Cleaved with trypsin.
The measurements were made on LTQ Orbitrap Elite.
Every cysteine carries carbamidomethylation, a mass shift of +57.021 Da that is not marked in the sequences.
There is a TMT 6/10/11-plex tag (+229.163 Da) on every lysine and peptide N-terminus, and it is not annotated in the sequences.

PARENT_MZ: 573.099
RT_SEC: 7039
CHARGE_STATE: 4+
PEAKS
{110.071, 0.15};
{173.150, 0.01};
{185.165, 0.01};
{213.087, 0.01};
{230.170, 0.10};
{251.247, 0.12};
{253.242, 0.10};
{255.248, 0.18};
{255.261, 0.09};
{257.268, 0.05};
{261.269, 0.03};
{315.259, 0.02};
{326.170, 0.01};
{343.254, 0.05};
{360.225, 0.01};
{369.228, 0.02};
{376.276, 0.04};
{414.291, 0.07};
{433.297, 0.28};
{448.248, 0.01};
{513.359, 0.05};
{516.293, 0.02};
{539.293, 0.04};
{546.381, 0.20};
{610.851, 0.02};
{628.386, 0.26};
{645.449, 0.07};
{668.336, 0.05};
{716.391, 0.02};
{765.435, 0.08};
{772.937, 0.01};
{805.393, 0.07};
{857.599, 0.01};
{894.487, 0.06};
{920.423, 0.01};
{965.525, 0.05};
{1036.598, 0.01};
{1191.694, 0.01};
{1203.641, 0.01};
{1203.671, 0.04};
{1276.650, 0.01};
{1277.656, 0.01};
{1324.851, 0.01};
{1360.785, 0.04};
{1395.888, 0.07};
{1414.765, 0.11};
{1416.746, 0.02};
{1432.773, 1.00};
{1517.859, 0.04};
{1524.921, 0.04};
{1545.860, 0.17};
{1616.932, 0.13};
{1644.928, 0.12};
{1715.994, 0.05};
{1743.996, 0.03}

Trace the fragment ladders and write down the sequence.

Precursor neutral mass is 2288.367 Da (m/z 573.099, charge state 4+).

y ions in order from the C-terminus, measured from water plus a proton (19.018):
y1 376.276: +357.258 = K(+229.16)
y2 433.297: +57.021 = G
y3 546.381: +113.084 = L/I
y4 645.449: +99.068 = V
y6 857.599: +212.150 = a gap that fits L/I + V (order open)
y ion 1324.851: +467.252 = a stretch of undetermined residues
y ion 1395.888: +71.037 = A
y ion 1524.921: +129.033 = E
Last y -> MH+ (whole peptide): 764.45 = a stretch of undetermined residues

The b series goes from the N-terminus, and its starting value is a proton (1.007):
b1 343.254: +342.247 = L/I with the terminal +229.16
b2 414.291: +71.037 = A
b3 513.359: +99.068 = V
b4 628.386: +115.027 = D
b6 894.487: +266.101 = a gap that fits E + H (order open)
b7 965.525: +71.038 = A
b ion 1432.773: +467.248 = a stretch of undetermined residues
b ion 1545.860: +113.087 = L/I
b ion 1644.928: +99.068 = V
b ion 1743.996: +99.068 = V
Between the last b ion and the whole peptide (MH+ - H2O): 527.37 = a stretch of undetermined residues

Between the cleavages of b 628.386 and y 1524.921, by the precursor mass: 137.07 = H

Sequence with mass gaps: LAVDHEA[gap 467.248]LVVLGK. Leu and Ile weigh the same, so both are written L.

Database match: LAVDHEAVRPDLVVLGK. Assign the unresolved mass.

VRPD accounts for the 467.248 gap (calc. 467.249).
Total: 2288.362 Da calculated, 2288.367 Da from the precursor.

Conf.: 0.99
What each peak is:
110.07: immonium H
213.09: int(PD)
230.17: intact tag
315.26: a1
326.17: int(PDL)
343.25: b1
376.28: y1
414.29: b2
433.30: y2
513.36: b3
546.38: y3
610.85: b9 2+
628.39: b4
645.45: y4
857.60: y6
894.49: b6
965.53: b7
1203.67: b9-NH3
1324.85: y10
1395.89: y11
1414.77: b11-H2O
1432.77: b11
1517.86: a12
1524.92: y12
1545.86: b12
1616.93: a13
1644.93: b13
1715.99: a14
1744.00: b14